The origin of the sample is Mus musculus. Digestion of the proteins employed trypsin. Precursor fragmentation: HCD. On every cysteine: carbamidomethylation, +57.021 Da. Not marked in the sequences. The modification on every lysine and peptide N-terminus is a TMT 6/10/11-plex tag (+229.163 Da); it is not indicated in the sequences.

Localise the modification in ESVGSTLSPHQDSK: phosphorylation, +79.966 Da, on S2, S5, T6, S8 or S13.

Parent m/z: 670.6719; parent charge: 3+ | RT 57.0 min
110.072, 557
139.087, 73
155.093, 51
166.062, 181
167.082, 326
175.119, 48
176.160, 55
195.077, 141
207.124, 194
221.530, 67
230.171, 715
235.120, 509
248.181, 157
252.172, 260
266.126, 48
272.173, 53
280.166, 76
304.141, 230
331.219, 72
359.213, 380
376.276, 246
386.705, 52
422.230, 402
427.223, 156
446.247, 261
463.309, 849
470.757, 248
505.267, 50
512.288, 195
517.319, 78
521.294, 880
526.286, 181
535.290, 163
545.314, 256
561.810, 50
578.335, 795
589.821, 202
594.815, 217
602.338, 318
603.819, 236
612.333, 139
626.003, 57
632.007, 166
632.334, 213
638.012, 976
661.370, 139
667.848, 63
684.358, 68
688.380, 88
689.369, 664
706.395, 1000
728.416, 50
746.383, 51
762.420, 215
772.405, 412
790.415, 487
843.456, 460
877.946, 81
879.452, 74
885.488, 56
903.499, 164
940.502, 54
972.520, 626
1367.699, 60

The residue carrying it is S8: ESVGSTLS[+79.9663]PHQDSK. Agreement with b6 at 790.415 and b7 at 903.499 is found for S8 but not for T6. With the modification on S8 there is a fit to b6 at 790.415 and b7 at 903.499; with it on S5 there is not. The modification must be on S8, not on S13, to fit y2 at 463.309, y3 at 578.335 and y4 at 706.395.

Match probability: 99%
Marked peaks: 376.276 y1, 463.309 y2, 578.335 y3, 706.395 y4, 843.456 y5, 422.230 y5 2+, 940.502 y6, 470.757 y6 2+, 359.213 b1, 446.247 b2, 545.314 b3, 602.338 b4, 689.369 b5, 790.415 b6, 903.499 b7, 688.380 y4-H2O, 505.267 y7-H3PO4 2+, 561.810 y8-H3PO4 2+, 612.333 y9-H3PO4 2+, 684.358 y11-H3PO4 2+, 772.405 b6-H2O, 885.488 b7-H2O, 972.520 b8-H3PO4, 603.819 b10-H3PO4 2+, 667.848 b11-H3PO4 2+, 331.219 a1, 517.319 a3, 661.370 a5, 762.420 a6, 638.012 prec-H3PO4 3+, 207.124 PH-CO internal, 235.120 PH internal, 266.126 HQ internal, 110.072 immonium H, 230.171 whole tag